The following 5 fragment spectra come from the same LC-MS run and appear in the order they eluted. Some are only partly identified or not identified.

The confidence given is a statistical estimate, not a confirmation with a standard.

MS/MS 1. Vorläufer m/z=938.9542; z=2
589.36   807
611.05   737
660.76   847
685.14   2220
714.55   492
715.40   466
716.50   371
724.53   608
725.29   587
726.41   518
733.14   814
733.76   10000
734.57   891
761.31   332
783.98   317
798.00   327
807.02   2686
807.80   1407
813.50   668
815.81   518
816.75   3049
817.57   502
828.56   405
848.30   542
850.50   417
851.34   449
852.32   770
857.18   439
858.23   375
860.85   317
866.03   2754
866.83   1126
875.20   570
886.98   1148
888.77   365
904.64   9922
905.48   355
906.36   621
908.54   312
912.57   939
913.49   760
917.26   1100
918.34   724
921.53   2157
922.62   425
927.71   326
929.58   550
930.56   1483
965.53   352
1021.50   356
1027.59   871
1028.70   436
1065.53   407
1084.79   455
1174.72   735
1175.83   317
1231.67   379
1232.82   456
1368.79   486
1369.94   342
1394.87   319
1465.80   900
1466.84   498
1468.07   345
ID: TYFPH[Carbamidomethyl]FDVSHGSAQVK
Probability: 0.70
Next best: something else [0.30]
Peak identities: y6 (589.36), y12(2+) (685.14), y7 (726.41), y13(2+) (733.76), y14(2+) (807.02), y8 (813.50), b14(2+) (816.75), b6 (850.50), b15(2+) (866.03), y9 (912.57), b7 (965.53), y10 (1027.59), y10+i (1028.70), y11 (1174.72), y11+i (1175.83), y12 (1368.79), y12+i (1369.94), y13 (1465.80), y13+i (1466.84)

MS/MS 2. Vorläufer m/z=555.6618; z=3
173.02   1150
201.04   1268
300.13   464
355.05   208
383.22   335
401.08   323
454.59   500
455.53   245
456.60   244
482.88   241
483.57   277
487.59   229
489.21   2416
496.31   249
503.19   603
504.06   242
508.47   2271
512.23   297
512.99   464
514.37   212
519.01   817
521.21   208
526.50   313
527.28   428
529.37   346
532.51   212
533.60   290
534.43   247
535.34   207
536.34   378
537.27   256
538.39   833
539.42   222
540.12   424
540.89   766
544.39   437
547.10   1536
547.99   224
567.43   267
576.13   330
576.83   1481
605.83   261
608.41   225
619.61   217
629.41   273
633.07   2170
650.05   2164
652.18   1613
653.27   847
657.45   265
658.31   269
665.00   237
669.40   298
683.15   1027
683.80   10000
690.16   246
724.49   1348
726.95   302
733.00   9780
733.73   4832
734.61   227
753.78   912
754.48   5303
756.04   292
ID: SLVTLDGGK[Carbamidomethyl]LIHVQK
Probability: 0.25
Next best: SLVTLDGGKLIH[Carbamidomethyl]VQK [0.10]; something else [0.65]
The doubt is over which residue is modified.
Peak identities (first sequence): a2 (173.02), b2 (201.04), b3 (300.13), y13(3+) (489.21), b5 (514.37), y9(2+) (519.01), y10(2+) (576.83), b6 (629.41), y11(2+) (633.07), y12(2+) (683.80), y13(2+) (733.00)

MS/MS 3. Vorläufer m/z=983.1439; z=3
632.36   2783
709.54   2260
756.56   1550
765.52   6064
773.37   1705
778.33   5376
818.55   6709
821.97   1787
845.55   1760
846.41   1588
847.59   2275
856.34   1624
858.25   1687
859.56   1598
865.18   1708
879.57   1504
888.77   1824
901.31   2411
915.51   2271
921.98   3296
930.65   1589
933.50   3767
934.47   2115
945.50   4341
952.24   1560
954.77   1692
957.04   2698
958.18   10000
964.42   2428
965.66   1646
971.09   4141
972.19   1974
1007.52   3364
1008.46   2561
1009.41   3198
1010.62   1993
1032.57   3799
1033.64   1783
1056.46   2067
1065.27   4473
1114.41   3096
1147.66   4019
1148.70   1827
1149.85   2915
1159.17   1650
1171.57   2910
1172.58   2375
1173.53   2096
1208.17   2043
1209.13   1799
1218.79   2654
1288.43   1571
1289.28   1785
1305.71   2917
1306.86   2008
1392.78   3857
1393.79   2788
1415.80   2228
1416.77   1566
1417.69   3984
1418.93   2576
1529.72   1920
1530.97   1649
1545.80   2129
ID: LAGEC[Carbamidomethyl]GGKN[Deamidated]FHFVHSSADVDSVVSGTLR
Probability: 0.50
Next best: LAGEC[Carbamidomethyl]GGKNFHFVHSSADVDSVVSGTLR via the M+1 peak [0.30]; something else [0.20]
Deamidation and a 13C precursor both add about 1 Da.
Peak identities (first sequence): y6 (632.36), y15(2+) (765.52), b8 (773.37), b14(2+) (778.33), y8 (818.55), b15(2+) (821.97), y17(2+) (888.77), b17(2+) (901.31), y9-18 (915.51), y26(3+) (921.98), y9 (933.50), y9+i (934.47), y27(3+) (945.50), y18(2+) (957.04), b18(2+) (958.18), y10 (1032.57), y10+i (1033.64), b20(2+) (1065.27), y11 (1147.66), y11+i (1148.70), b23(2+) (1208.17), y12 (1218.79), y24(2+) (1289.28), y13 (1305.71), y13+i (1306.86), y14 (1392.78), y14+i (1393.79), y27(2+) (1417.69), y15 (1529.72)

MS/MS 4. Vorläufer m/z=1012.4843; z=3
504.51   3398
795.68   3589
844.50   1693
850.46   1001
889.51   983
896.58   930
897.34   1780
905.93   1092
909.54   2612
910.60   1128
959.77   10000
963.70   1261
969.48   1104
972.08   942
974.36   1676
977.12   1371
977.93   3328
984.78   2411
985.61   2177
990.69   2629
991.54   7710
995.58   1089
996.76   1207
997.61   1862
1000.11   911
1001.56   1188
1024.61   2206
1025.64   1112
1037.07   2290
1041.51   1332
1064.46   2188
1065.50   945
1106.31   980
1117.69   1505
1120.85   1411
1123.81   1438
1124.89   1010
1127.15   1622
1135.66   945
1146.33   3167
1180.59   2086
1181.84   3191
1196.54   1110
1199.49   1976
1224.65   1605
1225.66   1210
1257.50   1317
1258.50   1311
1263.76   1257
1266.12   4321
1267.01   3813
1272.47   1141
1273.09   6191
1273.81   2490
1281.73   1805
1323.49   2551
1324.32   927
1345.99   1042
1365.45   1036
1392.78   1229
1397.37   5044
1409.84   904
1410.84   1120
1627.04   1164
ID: NKM[Oxidation]TPSGYTLDQC[Carbamidomethyl]IQTGVDNPGHPFIK via the M+1 peak
Probability: 0.65
Next best: something else [0.35]
Peak identities: y4 (504.51), y7 (795.68), y16(2+) (905.93), y8 (909.54), y8+i (910.60), y17(2+) or b26(3+) (963.70), y26(3+) (974.36), y9 (1024.61), y9+i (1025.64), b20(2+) (1120.85), y10 (1123.81), y10+i (1124.89), y11 or y21(2+) (1180.59), b11 (1224.65), b11+i (1225.66), y12-18 or y23-18(2+) (1263.76), b23(2+) (1266.12), y23(2+) (1273.09), y12 (1281.73), y24(2+) (1323.49), y13 (1409.84)

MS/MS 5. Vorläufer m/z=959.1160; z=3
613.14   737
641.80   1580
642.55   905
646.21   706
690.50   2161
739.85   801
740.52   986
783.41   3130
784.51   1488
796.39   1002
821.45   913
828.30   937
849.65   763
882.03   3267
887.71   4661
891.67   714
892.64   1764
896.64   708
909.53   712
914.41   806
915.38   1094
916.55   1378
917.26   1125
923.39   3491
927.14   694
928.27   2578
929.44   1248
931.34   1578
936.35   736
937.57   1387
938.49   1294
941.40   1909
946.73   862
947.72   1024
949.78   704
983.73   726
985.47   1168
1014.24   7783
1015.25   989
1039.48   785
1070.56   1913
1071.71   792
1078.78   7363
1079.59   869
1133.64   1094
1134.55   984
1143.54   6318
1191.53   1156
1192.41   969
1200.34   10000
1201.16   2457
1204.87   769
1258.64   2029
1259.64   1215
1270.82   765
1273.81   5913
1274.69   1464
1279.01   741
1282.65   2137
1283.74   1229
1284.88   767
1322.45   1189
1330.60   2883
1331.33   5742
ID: TLNFNEEGDAEEAMVDNWRPAQPLK via the M+1 peak
Probability: 0.55
Next best: TLNFNEEGDAEEAMVDN[Deamidated]WRPAQPLK [0.15]; TLNFNEEGDAEEAMVDNWRPAQ[Deamidated]PLK [0.10]; something else [0.20]
Peak identities (first sequence): y14(2+) (828.30), y22(3+) (849.65), y23(3+) (887.71), y15(2+) (892.64), y16(2+) (928.27), y17(2+) (985.47), y18(2+) (1014.24), y19(2+) (1078.78), y21(2+) (1200.34), y22(2+) (1273.81), y23(2+) (1330.60)

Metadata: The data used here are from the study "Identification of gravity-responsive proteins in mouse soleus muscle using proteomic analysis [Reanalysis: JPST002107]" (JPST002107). Species of origin: Mus musculus. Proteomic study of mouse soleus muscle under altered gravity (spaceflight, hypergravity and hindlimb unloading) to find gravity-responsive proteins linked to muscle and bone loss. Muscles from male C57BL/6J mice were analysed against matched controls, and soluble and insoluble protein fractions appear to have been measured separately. Proteolysis: trypsin. How were the spectra acquired? On LTQ Orbitrap Elite, using CID. MS2 resolution: low (0.5 m/z tolerance).